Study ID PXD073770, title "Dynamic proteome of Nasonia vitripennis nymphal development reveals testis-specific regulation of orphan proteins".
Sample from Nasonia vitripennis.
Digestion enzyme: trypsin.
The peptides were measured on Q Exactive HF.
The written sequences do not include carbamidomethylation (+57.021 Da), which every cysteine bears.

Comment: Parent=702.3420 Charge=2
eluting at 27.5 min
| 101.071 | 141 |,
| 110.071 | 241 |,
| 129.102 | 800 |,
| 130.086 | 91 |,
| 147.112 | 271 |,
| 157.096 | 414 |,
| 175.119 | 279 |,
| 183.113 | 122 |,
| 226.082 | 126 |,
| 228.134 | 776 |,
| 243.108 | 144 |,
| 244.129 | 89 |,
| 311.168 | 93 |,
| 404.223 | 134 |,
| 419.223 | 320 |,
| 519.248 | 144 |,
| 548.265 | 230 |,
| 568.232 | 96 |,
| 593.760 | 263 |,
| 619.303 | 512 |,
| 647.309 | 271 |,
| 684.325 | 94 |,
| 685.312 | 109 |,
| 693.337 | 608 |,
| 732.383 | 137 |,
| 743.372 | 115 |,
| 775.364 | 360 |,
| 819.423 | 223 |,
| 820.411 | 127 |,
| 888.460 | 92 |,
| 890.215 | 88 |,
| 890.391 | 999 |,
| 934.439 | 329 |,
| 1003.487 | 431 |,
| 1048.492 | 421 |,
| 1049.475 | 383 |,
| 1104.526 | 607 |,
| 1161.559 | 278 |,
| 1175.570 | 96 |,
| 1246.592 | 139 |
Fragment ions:
- y1, 147.112
- y4, 419.223
- y5, 548.265
- y6, 619.303
- y7, 732.383
- y8, 819.423
- y9, 934.439
- y10, 1048.492
- y11, 1161.559
- b2, 243.108
- y1-18, 129.102
- y1-17, 130.086
- b2-17, 226.082
- b5-17, 568.232
- a1, 101.071
- prec-18(2+), 693.337
Top candidate: QNLNDSIAESNAK
Match confidence: very high
Not ruled out: none in contention
Mods: none; Theoretical neutral mass: 1402.6688 Da; Precursor mass error: +0.4 ppm; Explained intensity: 42%; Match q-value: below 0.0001; Measured neutral mass: 1402.669 Da; Stretches of unproven order: Q1-N2, S10-A12
Apparently also in the isolation window: GVAATIDQQDTQR/2 at m/z 701.85, with b2 157.096, y1 175.119, b3 228.134, y3 404.223, y4 519.248, y5 647.309, y6 775.364, y7 890.391, y9 1104.526, y11 1246.592